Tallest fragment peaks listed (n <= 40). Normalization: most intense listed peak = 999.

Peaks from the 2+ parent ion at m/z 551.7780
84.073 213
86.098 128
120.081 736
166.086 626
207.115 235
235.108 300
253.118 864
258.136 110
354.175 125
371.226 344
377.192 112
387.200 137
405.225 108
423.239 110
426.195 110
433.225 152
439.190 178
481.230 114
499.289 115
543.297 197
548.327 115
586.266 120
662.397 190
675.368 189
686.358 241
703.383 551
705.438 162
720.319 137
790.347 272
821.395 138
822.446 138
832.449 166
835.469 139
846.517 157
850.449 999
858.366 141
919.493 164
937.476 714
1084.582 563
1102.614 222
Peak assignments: 86.098 [Imm-L/I], 120.081 [Imm-F], 166.086 [y1], 235.108 [y2-H2O], 253.118 [y2], 258.136 [b2], 371.226 [b3], 439.190 [int GFFS], 499.289 [b4], 586.266 [y5-H2O], 686.358 [b6-NH3], 703.383 [b6], 822.446 [a7], 832.449 [b7-H2O], 850.449 [b7], 919.493 [b8-H2O], 937.476 [b8]
Top hit: KEIQGFFSF, 0.90
Elemental formula: C54H75N11O14
Theoretical neutral mass: 1101.5495 Da
Precursor error: -7.3 ppm
Explained intensity: 62%
Bond coverage: 6 of 8
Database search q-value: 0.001
Protein match: Phosphoribosyl pyrophosphate synthase-associated protein 1 (PRPSAP1, Q14558)

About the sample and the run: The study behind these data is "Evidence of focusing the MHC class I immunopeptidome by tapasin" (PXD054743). Origin (species): Homo sapiens. Sample conditions: strain: LCL 721.220; material: B-lymphoblast cell line; genotype: HLA-B*44:05 W147A mutant with tapasin; extract: MHC class I immunoaffinity purified peptides, acid eluted; fraction: 4. No protease step here; the peptides were measured undigested. The measurements were made on TripleTOF 5600.